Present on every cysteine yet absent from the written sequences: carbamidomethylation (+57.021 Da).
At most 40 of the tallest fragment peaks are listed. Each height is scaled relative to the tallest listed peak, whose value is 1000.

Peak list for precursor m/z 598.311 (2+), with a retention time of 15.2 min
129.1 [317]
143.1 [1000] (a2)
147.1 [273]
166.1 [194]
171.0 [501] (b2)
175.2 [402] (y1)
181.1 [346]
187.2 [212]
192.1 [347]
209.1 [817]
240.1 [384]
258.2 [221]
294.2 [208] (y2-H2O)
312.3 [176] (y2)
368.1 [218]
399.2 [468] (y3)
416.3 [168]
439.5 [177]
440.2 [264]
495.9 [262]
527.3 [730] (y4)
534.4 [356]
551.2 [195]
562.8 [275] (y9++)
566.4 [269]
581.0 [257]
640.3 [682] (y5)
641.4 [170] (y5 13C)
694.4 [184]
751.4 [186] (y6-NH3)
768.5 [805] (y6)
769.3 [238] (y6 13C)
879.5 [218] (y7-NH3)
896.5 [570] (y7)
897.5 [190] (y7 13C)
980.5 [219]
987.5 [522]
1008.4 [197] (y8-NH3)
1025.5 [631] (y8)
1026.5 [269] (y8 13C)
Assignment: AVEQQIQSHR [high, 99%]
Share of listed intensity explained: 56%; Cleavages seen: 9 of 9; From protein: Kinesin-1 heavy chain (KIF5B, P33176); Protein positions: 700-709; Observed mass: 1194.607 Da; Cleavage: one end was not made by the enzyme; Order not shown by the fragments: none

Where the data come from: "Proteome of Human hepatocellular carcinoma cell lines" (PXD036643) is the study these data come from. The biological source of the sample is Homo sapiens. Experimental condition: run type: fraction series; strain: HCCLM3; material: cultured cells; health: hepatocellular carcinoma; medium: DMEM with 10% fetal bovine serum; extract: whole-cell lysate tryptic peptides, high-pH reversed-phase fractionated; fraction: 2. The proteins were cleaved with trypsin. Fragmentation: HCD; instrument: Q Exactive HF. The fragment scans are low resolution (about ±0.5 m/z).